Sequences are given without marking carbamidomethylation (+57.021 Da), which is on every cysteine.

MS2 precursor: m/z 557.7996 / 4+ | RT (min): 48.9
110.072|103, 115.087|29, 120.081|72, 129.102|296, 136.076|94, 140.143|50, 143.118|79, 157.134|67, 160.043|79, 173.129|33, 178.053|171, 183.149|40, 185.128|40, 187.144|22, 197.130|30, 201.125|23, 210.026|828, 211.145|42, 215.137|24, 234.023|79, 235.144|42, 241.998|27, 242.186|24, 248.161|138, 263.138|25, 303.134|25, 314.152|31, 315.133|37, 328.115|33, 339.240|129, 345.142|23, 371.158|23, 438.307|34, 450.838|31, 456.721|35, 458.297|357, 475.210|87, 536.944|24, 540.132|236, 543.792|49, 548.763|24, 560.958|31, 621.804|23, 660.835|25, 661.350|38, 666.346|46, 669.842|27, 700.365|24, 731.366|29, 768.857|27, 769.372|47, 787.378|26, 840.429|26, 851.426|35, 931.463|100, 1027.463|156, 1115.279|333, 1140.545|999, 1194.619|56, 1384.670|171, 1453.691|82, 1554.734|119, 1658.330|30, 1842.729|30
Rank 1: GRTCPKPDDLPFSTVVPLKT, probability 90%
Modifications: only the fixed ones
Formula: C99H162N26O30S
Calculated mass: 2227.1671 Da
Precursor error: +1.0 ppm
Matched intensity: 41%
Bond coverage: 8 of 19
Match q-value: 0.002
Source protein: Beta-2-glycoprotein 1 (APOH, P02749)
Residues: 20-39
Protein's organism: Homo sapiens
Measured neutral mass: 2227.169 Da
Identified fragments:
120.08  Imm-F
248.16  y2
328.12  int(PDD)
339.24  int(PLK)
438.31  int(VPLK)
456.72  b8++
458.30  y4
475.21  b4
666.35  int(PKPDDL)
700.37  b6
1027.46  b9
1140.55  b10
1384.67  b12
1453.69  b13-H2O
1554.73  b14-H2O

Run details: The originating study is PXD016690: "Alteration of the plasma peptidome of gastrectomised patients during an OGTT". The sample was prepared from Homo sapiens. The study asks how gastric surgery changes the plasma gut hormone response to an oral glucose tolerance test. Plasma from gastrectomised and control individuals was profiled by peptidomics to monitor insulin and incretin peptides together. Digestion enzyme: none used. Acquired on Q Exactive.